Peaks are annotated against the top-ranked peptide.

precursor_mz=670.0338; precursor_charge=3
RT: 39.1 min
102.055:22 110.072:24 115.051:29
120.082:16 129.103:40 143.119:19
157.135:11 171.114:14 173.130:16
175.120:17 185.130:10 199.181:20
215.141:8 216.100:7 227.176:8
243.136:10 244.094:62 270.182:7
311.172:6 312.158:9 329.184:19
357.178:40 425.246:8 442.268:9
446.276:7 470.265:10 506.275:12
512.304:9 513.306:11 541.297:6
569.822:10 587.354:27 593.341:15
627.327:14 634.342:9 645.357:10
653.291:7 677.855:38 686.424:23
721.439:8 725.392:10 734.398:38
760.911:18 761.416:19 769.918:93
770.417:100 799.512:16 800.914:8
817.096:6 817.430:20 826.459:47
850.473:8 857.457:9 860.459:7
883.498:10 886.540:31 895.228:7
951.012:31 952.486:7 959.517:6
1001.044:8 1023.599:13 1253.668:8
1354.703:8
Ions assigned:
y_1 175.120
y_5 587.354
y_6 686.424
y_7 799.512
y_8 886.540
y_9 1023.599
y_9²⁺ 512.304
y_10²⁺ 569.822
y_11²⁺ 627.327
y_12 1354.703
y_12²⁺ 677.855
y_13²⁺ 734.398
y_14²⁺ 769.918
y_15²⁺ 826.459
b_2 115.051
b_3 244.094
b_4 357.178
b_5 470.265
b_6 541.297
y_4-NH3 513.306
y_13-H2O²⁺ 725.392
y_14-H2O²⁺ 760.911
a_3 216.100
a_4 329.184
a_5 442.268
internal IA-CO 157.135
internal IA 185.130
internal LI-CO 199.181
internal LT 215.141
internal LI 227.176
internal EL 243.136
imm(E) 102.055
imm(H) 110.072
y_14-H2O²⁺ M+1 761.416
y_14²⁺ M+1 770.417
Sequence: GGELIALTDDHSLVGELLR
Match confidence: 99%
Mods: none
Calculated monoisotopic mass: 2007.0637 Da
Mass error: +7.9 ppm
Matched intensity: 71%
Cleavages seen: 14 of 18
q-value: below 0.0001
Protein match: Phosphoprotein phosphatase (DEACI_0836, A0A8S0Y458)
Residues: 124-142
Protein's organism: Acididesulfobacillus acetoxydans
Neutral mass: 2007.080 Da
Stretches of unproven order: G15-L18
Another precursor seems to contribute: VGLKDVFGESGRPQELLEKFGLTR (4+, m/z 669.62): b_3 270.182, y_4 446.276, y_5 593.341, y_6 721.439

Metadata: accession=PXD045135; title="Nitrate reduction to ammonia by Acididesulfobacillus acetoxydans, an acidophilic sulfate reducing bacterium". The sample under study is from Acididesulfobacillus acetoxydans. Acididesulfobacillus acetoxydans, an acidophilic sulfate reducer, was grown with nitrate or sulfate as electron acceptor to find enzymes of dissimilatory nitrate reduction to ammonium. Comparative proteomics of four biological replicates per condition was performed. Digestion was done with trypsin. Tandem mass spectra were obtained on Orbitrap Exploris 480 by means of HCD fragmentation.